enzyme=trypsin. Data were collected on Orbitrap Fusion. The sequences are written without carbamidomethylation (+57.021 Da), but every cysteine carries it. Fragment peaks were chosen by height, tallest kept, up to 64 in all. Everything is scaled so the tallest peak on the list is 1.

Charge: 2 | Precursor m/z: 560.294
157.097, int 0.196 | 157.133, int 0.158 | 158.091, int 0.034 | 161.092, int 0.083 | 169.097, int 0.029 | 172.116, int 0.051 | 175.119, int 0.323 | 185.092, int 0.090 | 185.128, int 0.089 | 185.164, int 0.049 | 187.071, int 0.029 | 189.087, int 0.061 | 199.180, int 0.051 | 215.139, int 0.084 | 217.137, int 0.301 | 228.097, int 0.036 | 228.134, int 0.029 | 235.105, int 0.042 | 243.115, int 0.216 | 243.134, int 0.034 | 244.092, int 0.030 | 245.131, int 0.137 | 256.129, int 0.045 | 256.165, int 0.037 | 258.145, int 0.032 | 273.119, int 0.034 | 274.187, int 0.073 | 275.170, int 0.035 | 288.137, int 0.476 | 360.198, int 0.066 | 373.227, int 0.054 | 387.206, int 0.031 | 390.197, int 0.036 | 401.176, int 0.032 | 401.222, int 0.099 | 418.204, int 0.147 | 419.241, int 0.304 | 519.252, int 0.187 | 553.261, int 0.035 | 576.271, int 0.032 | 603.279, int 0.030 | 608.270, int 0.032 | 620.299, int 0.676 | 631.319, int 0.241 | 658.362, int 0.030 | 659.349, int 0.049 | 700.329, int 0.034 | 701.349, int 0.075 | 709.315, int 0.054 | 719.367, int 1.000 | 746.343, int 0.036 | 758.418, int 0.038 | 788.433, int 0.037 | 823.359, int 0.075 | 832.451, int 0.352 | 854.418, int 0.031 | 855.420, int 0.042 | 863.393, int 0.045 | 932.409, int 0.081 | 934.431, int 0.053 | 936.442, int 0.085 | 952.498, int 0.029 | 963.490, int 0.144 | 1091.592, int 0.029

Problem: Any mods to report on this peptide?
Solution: None to report.

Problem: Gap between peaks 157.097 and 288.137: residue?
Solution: The distance between the peaks is 131.040, which fits the residue mass of methionine (M), 131.040.

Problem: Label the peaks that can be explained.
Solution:
| m/z | ion |
|---|---|
| 175.119 | y1 |
| 418.204 | y4 |
| 519.252 | y5 |
| 620.299 | y6 |
| 719.367 | y7 |
| 832.451 | y8 |
| 963.490 | y9 |
| 157.097 | b2 |
| 288.137 | b3 |
| 401.222 | b4 |
| 158.091 | y1-NH3 |
| 273.119 | y2-NH3 |
| 401.176 | y4-NH3 |
| 603.279 | y6-NH3 |
| 373.227 | a4 |
| 187.071 | internal AD |
| 217.137 | internal MI-CO |
| 244.092 | internal GAD |
| 245.131 | internal MI |

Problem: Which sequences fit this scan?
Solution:
- GVMIVTTGADR: near certain, 99%
Probable second peptide in the scan: SPAYFYNEK/2 at m/z 559.76, with b2 185.092, b3 256.129, y3 390.197, y4 553.261, y5 700.329, y6 863.393, y7 934.431